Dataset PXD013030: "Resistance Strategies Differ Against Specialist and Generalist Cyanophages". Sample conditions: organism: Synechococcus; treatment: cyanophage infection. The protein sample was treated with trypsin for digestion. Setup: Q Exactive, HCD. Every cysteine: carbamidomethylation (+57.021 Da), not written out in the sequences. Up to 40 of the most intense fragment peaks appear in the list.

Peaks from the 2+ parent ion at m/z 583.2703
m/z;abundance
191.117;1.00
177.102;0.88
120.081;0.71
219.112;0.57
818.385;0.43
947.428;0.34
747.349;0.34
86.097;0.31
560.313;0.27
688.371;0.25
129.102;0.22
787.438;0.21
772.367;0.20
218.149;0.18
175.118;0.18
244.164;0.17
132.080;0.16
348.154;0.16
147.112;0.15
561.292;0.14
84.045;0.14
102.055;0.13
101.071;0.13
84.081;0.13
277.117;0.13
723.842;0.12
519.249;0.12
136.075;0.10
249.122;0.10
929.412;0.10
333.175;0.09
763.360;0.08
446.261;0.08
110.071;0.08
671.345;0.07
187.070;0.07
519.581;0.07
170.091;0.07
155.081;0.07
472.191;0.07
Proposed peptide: AFEAGEDLDAK (almost certain)
Modified residues: none; Molecular formula: C50H76N12O20; Calculated mass: 1164.5299 Da; Precursor mass error: -3.3 ppm; Intensity explained: 61%; Bond coverage: 7 of 10; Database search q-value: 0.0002
Interpreted peaks:
| m/z | ion |
|---|---|
| 84.045 | E-H2O immonium |
| 84.081 | K-NH3 immonium |
| 86.097 | L/I immonium |
| 102.055 | E immonium |
| 120.081 | F immonium |
| 129.102 | y1-H2O |
| 147.112 | y1 |
| 187.070 | int(GE) |
| 191.117 | a2 |
| 218.149 | y2 |
| 219.112 | b2 |
| 249.122 | int(FE-CO) |
| 277.117 | int(FE) |
| 333.175 | y3 |
| 348.154 | b3 |
| 446.261 | y4 |
| 747.349 | y7 |
| 818.385 | y8 |
| 929.412 | y9-H2O |
| 947.428 | y9 |